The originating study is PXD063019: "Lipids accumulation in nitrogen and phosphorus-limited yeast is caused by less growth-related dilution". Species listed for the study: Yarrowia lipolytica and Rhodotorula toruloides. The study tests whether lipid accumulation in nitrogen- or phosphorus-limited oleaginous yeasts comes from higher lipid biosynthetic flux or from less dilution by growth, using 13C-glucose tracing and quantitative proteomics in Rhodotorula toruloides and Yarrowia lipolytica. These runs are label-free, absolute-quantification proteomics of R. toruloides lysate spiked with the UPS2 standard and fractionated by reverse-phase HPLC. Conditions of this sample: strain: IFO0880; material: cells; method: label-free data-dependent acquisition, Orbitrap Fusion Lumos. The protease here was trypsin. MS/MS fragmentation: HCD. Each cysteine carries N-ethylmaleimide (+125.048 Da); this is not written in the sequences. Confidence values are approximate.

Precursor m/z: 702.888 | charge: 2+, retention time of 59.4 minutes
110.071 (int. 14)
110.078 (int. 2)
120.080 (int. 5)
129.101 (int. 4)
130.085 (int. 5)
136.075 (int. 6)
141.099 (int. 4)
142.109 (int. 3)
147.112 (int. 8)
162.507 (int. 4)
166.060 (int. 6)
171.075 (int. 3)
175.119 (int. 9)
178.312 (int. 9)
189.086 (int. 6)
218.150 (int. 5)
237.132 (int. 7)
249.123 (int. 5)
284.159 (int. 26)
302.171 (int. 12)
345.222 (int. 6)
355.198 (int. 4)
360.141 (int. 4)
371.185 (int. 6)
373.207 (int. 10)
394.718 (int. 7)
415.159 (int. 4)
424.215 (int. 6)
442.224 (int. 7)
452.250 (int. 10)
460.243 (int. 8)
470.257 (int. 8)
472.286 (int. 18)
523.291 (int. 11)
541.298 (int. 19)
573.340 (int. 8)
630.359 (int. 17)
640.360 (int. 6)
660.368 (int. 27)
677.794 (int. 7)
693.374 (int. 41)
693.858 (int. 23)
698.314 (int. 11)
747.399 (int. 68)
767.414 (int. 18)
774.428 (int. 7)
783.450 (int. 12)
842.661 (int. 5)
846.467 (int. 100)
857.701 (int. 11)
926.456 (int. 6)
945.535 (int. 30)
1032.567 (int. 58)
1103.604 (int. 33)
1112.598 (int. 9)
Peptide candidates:
1. STLASVVSSTPSLR: 0.99
Modifications: none
Chemical formula: C59H105N17O22
Monoisotopic mass: 1403.7620 Da
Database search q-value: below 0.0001
Neutral mass: 1403.761 Da
Termini: one end was not made by the enzyme
Order not fixed by the main ion series: S1-T2, P11-L13
Identified fragments: 846.467 -> y8; 747.399 -> y7; 1032.567 -> y10; 1103.604 -> y11; 945.535 -> y9; 660.368 -> y6; 284.159 -> b3-H2O; 541.298 -> b6-H2O; 472.286 -> y4; 302.171 -> b3; 373.207 -> b4; 175.119 -> y1; 573.340 -> y5; 460.243 -> b5; 442.224 -> b5-H2O; 640.360 -> b7-H2O; 189.086 -> b2; 355.198 -> b4-H2O; 171.075 -> b2-H2O